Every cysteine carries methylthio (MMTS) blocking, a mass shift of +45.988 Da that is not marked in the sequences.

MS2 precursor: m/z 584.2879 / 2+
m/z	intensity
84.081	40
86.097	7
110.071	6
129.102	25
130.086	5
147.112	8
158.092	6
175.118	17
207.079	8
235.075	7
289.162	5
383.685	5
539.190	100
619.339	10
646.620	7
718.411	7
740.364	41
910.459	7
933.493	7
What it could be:
1. M[+15.9949]SSQVVQASSK - 90%
Modified residues: oxidation on M1
Precursor error: +0.9 ppm
Share of listed intensity explained: 37%
Backbone bonds with an ion: 4 of 10
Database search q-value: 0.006
Organism: Saccharomyces cerevisiae
Order taken from the database: M1-S2, S3-Q4, V6-S10
Ions assigned: 84.08 (imm K-NH3) | 129.10 (y1-H2O) | 130.09 (y1-NH3) | 147.11 (y1) | 207.08 (a2) | 235.08 (b2) | 619.34 (y6) | 718.41 (y7) | 933.49 (y9)

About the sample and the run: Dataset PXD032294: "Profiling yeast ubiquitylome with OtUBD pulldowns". Biological source: Saccharomyces cerevisiae. Conditions of this sample: material: whole cell lysate, affinity pulldown eluate; medium: YPD; time: mid-exponential phase. Digested with trypsin. Run on Q Exactive.